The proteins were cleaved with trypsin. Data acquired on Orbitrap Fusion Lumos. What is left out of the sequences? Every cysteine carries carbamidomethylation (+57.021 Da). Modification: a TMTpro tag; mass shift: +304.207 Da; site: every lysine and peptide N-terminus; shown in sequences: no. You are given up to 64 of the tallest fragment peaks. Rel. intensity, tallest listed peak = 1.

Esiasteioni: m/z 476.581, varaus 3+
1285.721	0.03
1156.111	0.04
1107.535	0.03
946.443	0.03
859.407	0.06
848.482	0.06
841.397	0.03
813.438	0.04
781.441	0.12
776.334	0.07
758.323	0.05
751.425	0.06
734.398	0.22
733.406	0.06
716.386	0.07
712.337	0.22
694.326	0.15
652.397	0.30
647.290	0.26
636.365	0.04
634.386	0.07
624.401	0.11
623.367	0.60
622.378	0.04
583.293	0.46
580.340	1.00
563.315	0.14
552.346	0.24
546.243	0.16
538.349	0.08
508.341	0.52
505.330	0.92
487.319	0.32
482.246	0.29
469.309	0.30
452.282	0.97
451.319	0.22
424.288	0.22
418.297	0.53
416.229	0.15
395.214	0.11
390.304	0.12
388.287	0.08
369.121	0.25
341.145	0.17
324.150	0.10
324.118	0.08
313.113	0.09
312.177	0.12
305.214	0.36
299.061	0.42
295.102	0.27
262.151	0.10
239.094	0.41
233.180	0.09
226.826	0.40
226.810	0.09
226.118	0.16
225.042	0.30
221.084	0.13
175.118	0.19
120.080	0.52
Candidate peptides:
#1 LSFETSM[Oxidation]HR 0.99
Formula: C55[13C]7H99N15[15N]2O19S | Calculated mass: 1426.7199 Da | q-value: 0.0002 | Observed mass: 1426.721 Da
Peak assignments: F immonium = 120.080 | y1 = 175.118 | cleaved tag = 305.214 | y2 = 312.177 | y5^2 = 324.150 | a1 = 390.304 | y3-CH4SO = 395.214 | b1 = 418.297 | y4-CH4SO = 482.246 | b2-H2O = 487.319 | b2 = 505.330 | y4 = 546.243 | y5-CH4SO = 583.293 | a3 = 624.401 | b3-H2O = 634.386 | y5 = 647.290 | b3 = 652.397 | y6-CH4SO = 712.337 | y6-H2O = 758.323 | y6 = 776.334 | b4 = 781.441 | y7-CH4SO = 859.407